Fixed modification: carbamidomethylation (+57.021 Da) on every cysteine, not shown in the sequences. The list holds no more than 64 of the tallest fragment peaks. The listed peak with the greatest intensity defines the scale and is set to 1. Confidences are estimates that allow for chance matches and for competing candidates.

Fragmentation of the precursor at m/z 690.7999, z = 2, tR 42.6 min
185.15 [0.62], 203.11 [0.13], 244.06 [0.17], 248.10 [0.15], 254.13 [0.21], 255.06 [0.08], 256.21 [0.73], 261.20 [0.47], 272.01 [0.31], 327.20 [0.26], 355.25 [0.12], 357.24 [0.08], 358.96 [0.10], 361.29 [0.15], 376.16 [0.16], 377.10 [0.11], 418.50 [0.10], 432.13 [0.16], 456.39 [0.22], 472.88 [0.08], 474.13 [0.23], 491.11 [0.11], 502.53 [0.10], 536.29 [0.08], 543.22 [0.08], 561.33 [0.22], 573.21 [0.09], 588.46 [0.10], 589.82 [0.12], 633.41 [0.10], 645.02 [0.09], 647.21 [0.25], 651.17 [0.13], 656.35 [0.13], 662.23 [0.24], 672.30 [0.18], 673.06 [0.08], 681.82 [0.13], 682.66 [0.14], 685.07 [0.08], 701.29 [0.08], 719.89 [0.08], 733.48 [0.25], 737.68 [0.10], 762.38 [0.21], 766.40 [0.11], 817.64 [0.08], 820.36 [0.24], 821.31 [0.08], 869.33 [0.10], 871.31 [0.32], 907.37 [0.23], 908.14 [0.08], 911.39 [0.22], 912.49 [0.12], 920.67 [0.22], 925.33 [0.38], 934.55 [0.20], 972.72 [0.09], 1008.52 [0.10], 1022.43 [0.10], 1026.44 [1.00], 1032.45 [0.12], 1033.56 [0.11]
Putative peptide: [-17.0265]-QCSDSSATEALTK 99%
Elemental formula: C54H89N15O25S
Cleavages seen: 9 of 12
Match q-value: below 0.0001
Fragment matches: 244.06 a2, 248.10 y2, 254.13 b2-H2O, 272.01 b2, 358.96 b3, 361.29 y3, 432.13 y4, 474.13 b4, 543.22 b5-H2O or y5-H2O, 561.33 y5, 662.23 y6, 681.82 parent-H2O 2+, 701.29 b7-H2O, 733.48 y7, 820.36 y8 or b8, 907.37 y9, 1022.43 y10

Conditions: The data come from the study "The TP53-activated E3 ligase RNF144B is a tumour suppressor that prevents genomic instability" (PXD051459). Organism: Mus musculus. Conditions of this sample: material: oncogene-expressing (E1A, HRas G12V) mouse embryonic fibroblasts; genotype: Rnf144b knockdown (shRNA); medium: DMEM with 10% FBS. Protein cleavage by trypsin. The mass spectrometer used was Orbitrap Eclipse, with HCD as the fragmentation method. Low-resolution MS/MS; allow 0.5 m/z on fragment masses.